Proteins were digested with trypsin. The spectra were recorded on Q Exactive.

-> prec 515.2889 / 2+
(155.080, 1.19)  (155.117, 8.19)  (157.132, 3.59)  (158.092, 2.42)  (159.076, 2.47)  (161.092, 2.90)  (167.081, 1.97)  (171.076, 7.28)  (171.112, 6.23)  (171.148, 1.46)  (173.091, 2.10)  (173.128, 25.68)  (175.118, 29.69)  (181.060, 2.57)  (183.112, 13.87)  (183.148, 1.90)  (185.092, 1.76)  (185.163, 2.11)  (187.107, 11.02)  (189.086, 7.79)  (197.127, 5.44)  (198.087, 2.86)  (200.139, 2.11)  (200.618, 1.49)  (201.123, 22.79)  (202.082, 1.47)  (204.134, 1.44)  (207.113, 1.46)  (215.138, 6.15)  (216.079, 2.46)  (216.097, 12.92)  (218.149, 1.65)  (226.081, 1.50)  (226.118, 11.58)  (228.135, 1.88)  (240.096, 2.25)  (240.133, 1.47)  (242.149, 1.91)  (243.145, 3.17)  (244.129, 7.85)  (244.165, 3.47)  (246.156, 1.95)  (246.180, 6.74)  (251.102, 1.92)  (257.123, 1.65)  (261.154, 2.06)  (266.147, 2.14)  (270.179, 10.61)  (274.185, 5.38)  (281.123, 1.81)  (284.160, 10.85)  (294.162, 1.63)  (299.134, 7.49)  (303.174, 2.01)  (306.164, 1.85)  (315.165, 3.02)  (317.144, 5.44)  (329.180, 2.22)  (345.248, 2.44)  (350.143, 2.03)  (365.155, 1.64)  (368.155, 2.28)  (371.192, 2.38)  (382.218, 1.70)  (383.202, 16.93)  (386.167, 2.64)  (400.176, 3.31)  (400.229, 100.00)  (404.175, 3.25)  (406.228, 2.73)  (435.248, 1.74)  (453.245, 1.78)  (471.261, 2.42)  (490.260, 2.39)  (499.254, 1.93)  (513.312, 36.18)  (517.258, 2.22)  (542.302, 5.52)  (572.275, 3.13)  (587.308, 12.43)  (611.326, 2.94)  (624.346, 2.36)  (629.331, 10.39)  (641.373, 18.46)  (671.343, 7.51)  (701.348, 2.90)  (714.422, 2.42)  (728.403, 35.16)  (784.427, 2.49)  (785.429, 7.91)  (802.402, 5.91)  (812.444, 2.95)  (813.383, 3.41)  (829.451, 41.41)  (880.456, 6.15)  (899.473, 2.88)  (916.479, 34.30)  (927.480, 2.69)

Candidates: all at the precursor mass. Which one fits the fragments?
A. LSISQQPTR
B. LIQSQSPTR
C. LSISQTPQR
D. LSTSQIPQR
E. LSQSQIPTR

Option D: LSTSQIPQR.

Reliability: confident, 99%
Assigned peaks:
158.092 y1-NH3
161.092 ST-CO internal
171.076 ST-H2O internal
173.128 a2
175.118 y1
183.112 b2-H2O
189.086 ST internal
198.087 SQ-H2O internal
201.123 b2
216.097 SQ internal
226.118 PQ internal
242.149 QI internal
284.160 b3-H2O
299.134 TSQ-H2O internal
303.174 y2
317.144 TSQ internal
329.180 SQI internal
371.192 b4-H2O
382.218 y3-H2O
383.202 y3-NH3
400.229 y3
404.175 STSQ internal
406.228 y7-H2O(2+)
499.254 b5-H2O
513.312 y4
517.258 b5
624.346 y5-NH3
641.373 y5
728.403 y6
829.451 y7
916.479 y8